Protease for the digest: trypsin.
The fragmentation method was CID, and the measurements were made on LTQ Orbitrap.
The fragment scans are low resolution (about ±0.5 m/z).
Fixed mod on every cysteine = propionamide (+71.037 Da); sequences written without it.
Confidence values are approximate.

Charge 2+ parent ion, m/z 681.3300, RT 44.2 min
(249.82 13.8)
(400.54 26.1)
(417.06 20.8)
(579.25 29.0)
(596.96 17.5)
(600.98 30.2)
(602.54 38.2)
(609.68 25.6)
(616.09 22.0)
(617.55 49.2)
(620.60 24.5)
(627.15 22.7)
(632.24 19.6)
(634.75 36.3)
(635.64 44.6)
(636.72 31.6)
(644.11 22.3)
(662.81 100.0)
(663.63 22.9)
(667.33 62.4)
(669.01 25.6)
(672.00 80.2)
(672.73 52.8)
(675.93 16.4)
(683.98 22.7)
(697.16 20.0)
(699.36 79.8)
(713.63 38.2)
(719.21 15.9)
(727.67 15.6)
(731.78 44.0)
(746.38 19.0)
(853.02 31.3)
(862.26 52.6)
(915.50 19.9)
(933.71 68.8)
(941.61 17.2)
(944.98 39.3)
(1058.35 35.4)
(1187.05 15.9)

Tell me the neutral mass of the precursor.
1360.645 Da, calculated as (m/z − 1.00728) × 2.

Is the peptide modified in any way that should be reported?
No, nothing to report.

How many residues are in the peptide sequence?
It has 13 residues.

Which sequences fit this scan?
* GEELATSDAALER (98%)

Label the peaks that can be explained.
417.06 is y3; 579.25 is y11-H2O²⁺; 600.98 is b6; 672.00 is prec-H2O²⁺; 862.26 is y8; 1058.35 is b11

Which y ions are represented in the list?
y3 and y8.

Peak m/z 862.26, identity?
m/z 862.26 is due to y8, that is, the last 8 residues (TSDAALER), charge 1+.

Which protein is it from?
OmpA family protein (Defa_02150, A0ABQ0E4T6), residues 199 to 211.

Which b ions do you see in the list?
b6 and b11.